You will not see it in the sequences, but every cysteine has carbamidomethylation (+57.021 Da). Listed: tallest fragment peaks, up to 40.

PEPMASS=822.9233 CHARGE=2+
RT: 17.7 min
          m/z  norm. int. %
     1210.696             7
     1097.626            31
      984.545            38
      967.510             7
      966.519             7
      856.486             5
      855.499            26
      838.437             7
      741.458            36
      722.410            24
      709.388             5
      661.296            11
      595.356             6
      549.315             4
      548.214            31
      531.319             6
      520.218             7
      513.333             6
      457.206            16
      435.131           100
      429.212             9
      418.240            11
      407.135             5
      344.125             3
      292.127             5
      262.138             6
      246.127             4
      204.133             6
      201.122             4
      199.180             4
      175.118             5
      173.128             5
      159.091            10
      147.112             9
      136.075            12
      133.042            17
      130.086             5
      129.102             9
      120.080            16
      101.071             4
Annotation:
| m/z | ion |
|---|---|
| 435.131 | b3 |
| 984.545 | y8 |
| 741.458 | y6 |
| 1097.626 | y9 |
| 548.214 | b4 |
| 855.499 | y7 |
| 133.042 | immonium C(cam) |
| 136.075 | immonium Y |
| 418.240 | y3 |
| 661.296 | b5 |
| 129.102 | y1-18 |
| 147.112 | y1 |
| 967.510 | y8-17 |
| 520.218 | a4 |
| 1210.696 | y10 |
| 595.356 | internal-PIIRD |
| 531.319 | y4 |
| 262.138 | y2 |
| 130.086 | y1-17 |
| 407.135 | a3 |
| 549.315 | y9(2+) |
| 101.071 | immonium Q |
Best match: (-17.03)-QYCIIENPIIRDK [confident]
Modifications: cyclisation to pyroglutamate on the N-terminus; Chemical formula: C73H117N19O22S; Calculated monoisotopic mass: 1643.8341 Da; Cleavages seen: 9 of 12; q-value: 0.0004; From protein: Major vault protein beta (mvpB, P54659); Residues: 61-73; Organism: Dictyostelium discoideum; Measured neutral mass: 1643.832 Da

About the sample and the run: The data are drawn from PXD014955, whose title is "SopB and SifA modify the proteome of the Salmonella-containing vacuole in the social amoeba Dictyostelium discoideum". Species listed for the study: Dictyostelium discoideum and Salmonella enterica subsp. enterica serovar Typhimurium str. 14028S. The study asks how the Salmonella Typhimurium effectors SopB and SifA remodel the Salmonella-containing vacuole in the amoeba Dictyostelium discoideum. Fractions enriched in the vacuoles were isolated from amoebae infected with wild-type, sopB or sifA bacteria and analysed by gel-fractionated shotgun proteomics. Conditions of this sample: fraction: gel slice 3. Proteins were subjected to digestion with trypsin. The instrument in this experiment was Q Exactive; ions were fragmented by HCD.